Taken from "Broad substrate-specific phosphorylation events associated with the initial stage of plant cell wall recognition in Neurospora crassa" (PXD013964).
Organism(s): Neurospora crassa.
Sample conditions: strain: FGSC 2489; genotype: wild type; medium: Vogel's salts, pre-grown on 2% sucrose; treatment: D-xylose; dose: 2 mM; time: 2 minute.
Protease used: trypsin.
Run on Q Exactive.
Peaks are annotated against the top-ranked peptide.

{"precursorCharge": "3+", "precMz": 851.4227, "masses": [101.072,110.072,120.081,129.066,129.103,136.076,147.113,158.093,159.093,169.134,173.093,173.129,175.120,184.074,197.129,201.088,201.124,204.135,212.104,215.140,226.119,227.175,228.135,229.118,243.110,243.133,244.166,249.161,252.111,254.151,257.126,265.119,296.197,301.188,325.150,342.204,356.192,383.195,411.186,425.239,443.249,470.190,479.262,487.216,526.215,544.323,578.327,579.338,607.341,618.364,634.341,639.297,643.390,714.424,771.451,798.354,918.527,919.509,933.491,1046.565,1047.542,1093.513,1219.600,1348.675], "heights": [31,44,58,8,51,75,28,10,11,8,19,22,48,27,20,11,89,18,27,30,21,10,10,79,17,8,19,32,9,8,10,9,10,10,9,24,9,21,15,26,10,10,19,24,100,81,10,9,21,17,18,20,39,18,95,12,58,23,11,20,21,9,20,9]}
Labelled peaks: 175.120 = y1 +R, 544.323 = y5, 643.390 = y6 +V, 714.424 = y7 +A, 771.451 = y8 +G, 918.527 = y9 +F, 1046.565 = y10 +Q, 1348.675 = y13 +SSQ, 229.118 = b2 +DL, 342.204 = b3 +L, 443.249 = b4 +T, 158.093 = y1-NH3, 425.239 = b4-H2O, 201.124 = a2, 129.066 = internal GA, 197.129 = internal LT-H2O, 212.104 = internal NP, 215.140 = internal LT, 227.175 = internal LL, 228.135 = internal GAV, 257.126 = internal QQ, 265.119 = internal TY, 356.192 = internal VGAQ, 101.072 = Q immonium, 120.081 = F immonium, 136.076 = Y immonium
Ranked matches:
1. DLLTYGGDNPASSSQQFGAVGAQLR: good
Modified residues: none | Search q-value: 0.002